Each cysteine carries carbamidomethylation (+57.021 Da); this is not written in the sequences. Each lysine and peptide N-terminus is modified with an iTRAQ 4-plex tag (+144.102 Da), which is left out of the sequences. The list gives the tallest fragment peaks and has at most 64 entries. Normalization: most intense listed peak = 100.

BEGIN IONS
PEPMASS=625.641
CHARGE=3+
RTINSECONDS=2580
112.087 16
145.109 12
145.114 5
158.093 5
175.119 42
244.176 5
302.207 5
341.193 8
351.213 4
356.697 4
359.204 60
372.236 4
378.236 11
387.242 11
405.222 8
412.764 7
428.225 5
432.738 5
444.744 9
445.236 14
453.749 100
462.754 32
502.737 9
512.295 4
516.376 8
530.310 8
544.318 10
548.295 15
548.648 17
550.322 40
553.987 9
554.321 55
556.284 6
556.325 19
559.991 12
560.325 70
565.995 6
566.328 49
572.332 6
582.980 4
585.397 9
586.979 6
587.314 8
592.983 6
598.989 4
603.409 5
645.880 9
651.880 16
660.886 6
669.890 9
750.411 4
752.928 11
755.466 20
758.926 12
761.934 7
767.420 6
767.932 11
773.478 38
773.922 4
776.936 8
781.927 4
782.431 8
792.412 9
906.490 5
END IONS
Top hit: VKSST(ph)PPRQS(ph)PSR - favoured, 80%; or VKSS(ph)TPPRQS(ph)PSR - outside chance, 10%; or VKSST(ph)PPRQSPS(ph)R - outside chance, 10%
Same sequence; the site is what is uncertain.
From protein: Serine/arginine repetitive matrix protein 2 (Srrm2, Q8BTI8)
Position in protein: 873-885
Measured neutral mass: 1873.901 Da
Ion assignments (best match): y8-H3PO4(2+) (453.749), y3 (359.204), y1 (175.119), b5-H3PO4 (773.478), imm(R-NH3) (112.087), cleaved tag (145.109), b5-H3PO4(2+) (387.242), b3-H2O (585.397), y8(2+) (502.737), y3-H2O (341.193), b2 (516.376), y7-H3PO4(2+) (405.222), y5-H3PO4 (556.284), precursor-H3PO4(3+) (592.983), y4-H3PO4 (428.225), b3 (603.409), b1 (244.176), b3(2+) (302.207), y1-NH3 (158.093), y8-H3PO4 (906.490), y6-H3PO4(2+) (356.697), int PPR (351.213)

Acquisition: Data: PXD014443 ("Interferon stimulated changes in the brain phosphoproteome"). The material is from Mus musculus. The sample: material: primary astrocytes; extract: singly phosphorylated peptides; fraction: 2. Digestion was done with trypsin. Data were collected on Q Exactive.